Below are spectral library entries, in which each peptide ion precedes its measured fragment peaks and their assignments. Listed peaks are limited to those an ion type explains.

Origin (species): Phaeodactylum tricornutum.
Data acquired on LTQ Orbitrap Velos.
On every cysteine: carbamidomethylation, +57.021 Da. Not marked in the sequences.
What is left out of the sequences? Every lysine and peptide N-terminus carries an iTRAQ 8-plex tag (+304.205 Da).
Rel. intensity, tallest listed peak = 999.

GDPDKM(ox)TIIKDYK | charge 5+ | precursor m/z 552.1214
136.076   71 Imm-Y; 213.087   175 DP internal; 305.214   187 whole tag; 451.317   306 y1; 477.260   975 b2
548.334   107 DK internal; 561.323   799 b5 2+; 581.357   558 y4 2+; 614.381   208 y2; 634.841   182 b6 2+
637.899   999 y5 2+; 661.420   80 IKD internal; 676.360   199 b7-H2O 2+; 685.366   125 b7 2+; 689.340   237 b4
690.090   64 y9 3+; 694.442   215 y6 2+; 729.409   237 y3; 744.965   312 y7 2+; 818.480   66 y8 2+
Conf.: almost certain

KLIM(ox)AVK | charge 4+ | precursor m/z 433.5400
305.215   55 whole tag; 369.257   549 b1 2+; 417.537   85 precursor-CH4SO 4+; 417.788   91 precursor-CH4SO 4+ isotope; 425.801   981 b2 2+
451.316   999 y1; 482.342   818 b3 2+; 550.383   205 y2; 555.859   526 b4 2+; 591.378   391 b5 2+
621.422   214 y3; 704.456   54 y4-CH4SO; 768.456   53 y4
Conf.: almost certain

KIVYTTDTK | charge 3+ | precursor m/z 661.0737
305.214   333 whole tag; 369.255   662 b1 2+; 425.800   999 b2 2+; 451.316   682 y1; 475.334   849 b3 2+
552.365   534 y2; 556.866   536 b4 2+; 667.392   294 y3; 715.426   436 b7 2+; 768.437   385 y4
869.488   315 y5; 1032.550   606 y6; 1244.695   240 y8
Conf.: almost certain